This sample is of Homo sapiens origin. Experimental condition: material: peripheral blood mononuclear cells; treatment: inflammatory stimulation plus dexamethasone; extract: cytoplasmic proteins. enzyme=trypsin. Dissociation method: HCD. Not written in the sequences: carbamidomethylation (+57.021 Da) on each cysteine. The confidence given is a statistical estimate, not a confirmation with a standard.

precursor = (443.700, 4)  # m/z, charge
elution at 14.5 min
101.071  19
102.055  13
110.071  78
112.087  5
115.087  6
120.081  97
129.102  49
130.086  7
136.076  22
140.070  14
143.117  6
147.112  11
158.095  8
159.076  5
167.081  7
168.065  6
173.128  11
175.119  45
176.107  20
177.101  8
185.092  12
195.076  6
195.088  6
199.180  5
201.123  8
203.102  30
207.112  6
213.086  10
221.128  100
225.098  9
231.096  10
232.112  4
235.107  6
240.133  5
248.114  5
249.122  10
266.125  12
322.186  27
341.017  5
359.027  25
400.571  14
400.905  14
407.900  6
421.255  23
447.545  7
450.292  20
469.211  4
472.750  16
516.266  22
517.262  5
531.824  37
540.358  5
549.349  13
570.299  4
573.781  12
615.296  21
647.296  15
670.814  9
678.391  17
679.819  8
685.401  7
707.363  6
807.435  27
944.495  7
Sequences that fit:
#1 TFTEM(+15.99)DSHEEKVFR [0.90]
Calculated mass: 1770.7883 Da | Intensity explained: 58% | Residues whose order the peaks leave open: T1-F2, T3-E4
Peak labels: 175.119 y1+ | 322.186 y2+ | 421.255 y3+ | 549.349 y4+ | 678.391 y5+ | 807.435 y6+ | 944.495 y7+ | 472.750 y7++ | 516.266 y8++ | 573.781 y9++ | 647.296 y10++ | 249.122 b2+ | 615.296 y10-CH4SO++ | 221.128 a2+ | 203.102 internal-TE-CO | 213.086 internal-TE-H2O | 225.098 internal-SH | 231.096 internal-TE | 102.055 imm E | 110.071 imm H | 112.087 imm R-NH3 | 120.081 imm F